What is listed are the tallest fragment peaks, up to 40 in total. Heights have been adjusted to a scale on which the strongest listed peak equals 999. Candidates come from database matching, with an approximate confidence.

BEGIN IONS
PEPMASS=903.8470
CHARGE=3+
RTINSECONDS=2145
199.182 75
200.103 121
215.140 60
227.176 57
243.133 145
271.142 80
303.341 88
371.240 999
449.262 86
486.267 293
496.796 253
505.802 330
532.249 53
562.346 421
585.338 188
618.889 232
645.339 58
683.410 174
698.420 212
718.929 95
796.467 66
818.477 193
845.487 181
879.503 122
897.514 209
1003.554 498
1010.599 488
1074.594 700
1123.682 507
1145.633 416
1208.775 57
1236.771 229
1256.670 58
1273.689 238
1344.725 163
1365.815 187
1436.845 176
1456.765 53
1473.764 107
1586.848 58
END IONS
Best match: (+42.01)-GLLRATTAALLLEAQAATGFLVDPVR - moderate, 65%
Observed mass: 2708.519 Da
Explained peaks: 199.182: int. LL-CO, 200.103: int. AQ, 215.140: int. LE-CO, 227.176: int. LL, 243.133: int. LE, 271.142: int. AQA, 371.240: y3, 449.262: b9++, 486.267: y4, 496.796: b10-H2O++, 505.802: b10++, 562.346: b11++, 585.338: y5, 618.889: b12++, 683.410: b13++, 698.420: y6, 718.929: b14++, 818.477: b16++, 845.487: y7, 879.503: b9-H2O, 897.514: b9, 1003.554: y9, 1010.599: b10, 1074.594: y10, 1123.682: b11, 1145.633: y11, 1208.775: a12, 1236.771: b12, 1256.670: y12-NH3, 1273.689: y12, 1344.725: y13, 1365.815: b13, 1436.845: b14, 1473.764: y14, 1586.848: y15

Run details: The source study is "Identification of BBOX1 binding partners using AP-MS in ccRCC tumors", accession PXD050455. The specimen is from Homo sapiens. Conditions of this sample: material: cell-derived xenograft tumor; extract: HA-agarose immunoprecipitate, tryptic digest. The proteins underwent trypsin digestion. Spectra from Q Exactive HF, fragmentation method HCD.